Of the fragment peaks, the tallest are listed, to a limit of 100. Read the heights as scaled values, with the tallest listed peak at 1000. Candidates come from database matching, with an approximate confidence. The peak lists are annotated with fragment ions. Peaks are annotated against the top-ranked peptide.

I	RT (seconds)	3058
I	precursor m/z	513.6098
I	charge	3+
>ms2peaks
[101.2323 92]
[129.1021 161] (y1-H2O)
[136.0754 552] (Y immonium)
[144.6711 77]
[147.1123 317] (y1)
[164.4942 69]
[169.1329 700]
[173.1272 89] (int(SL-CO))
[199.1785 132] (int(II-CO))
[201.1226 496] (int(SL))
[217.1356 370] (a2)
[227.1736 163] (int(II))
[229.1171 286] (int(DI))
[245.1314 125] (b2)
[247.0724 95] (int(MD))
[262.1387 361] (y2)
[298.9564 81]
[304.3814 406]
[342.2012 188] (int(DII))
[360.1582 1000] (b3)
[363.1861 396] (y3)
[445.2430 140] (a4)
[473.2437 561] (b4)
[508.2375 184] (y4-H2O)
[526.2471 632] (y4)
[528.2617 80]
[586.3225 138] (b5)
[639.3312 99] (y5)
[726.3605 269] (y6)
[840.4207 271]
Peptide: LMDIIINSLYTDK, probability 99%
Molecular formula: C69H115N15O22S | Mass error: +0.9 ppm | Intensity explained: 79% | Bonds covered: 10 of 12 | Neutral mass: 1537.808 Da

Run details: Sample species: Prorocentrum donghaiense. Sample conditions: material: cells (field phytoplankton); setting: coastal sea, dinoflagellate bloom area; extract: tryptic peptides, high-pH reversed-phase fraction. The digesting enzyme was trypsin. MS instrument: Q Exactive HF | fragmentation: HCD.